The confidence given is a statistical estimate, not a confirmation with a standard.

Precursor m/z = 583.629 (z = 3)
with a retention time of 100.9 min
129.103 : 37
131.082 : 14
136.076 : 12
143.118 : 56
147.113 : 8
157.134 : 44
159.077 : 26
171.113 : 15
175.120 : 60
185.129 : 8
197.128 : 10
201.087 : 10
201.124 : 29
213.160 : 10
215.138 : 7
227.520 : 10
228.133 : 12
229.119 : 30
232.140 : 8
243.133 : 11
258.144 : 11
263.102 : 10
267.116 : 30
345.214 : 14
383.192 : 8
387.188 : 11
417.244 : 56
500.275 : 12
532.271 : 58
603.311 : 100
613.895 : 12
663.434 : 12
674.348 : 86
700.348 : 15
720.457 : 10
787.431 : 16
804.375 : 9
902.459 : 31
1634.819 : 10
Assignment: SAVELEAFDLAADLER
Confidence: confident
PTMs: none
Formula: C76H121N19O28
Calculated mass: 1747.8628 Da
Backbone bonds with an ion: 12 of 15
Source protein: Hsp33 family protein (MXAN_1073, Q1DDE0)
Taxon: Myxococcus xanthus
Measured neutral mass: 1747.865 Da
Residues the ladder does not order: S1-A2, E6-A7, L14-E15
Fragment annotation: a2 = 131.082; internal AV-CO = 143.118; internal LA-CO = 157.134; b2 = 159.077; internal AV = 171.113; y1 = 175.120; internal LA = 185.129; internal EA = 201.087; internal VE-CO = 201.124; internal EL-CO = 215.138; internal VE = 229.119; internal EL = 243.133; b3 = 258.144; internal FD = 263.102; b4 = 387.188; y3 = 417.244; b5 = 500.275; y4 = 532.271; y5 = 603.311; y6 = 674.348; b7 = 700.348; y7 = 787.431; y8 = 902.459

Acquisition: organism=Myxococcus xanthus DK 1622. The sample: strain: DK1622 derivative. Proteolysis: trypsin. Instrument of acquisition: Q Exactive.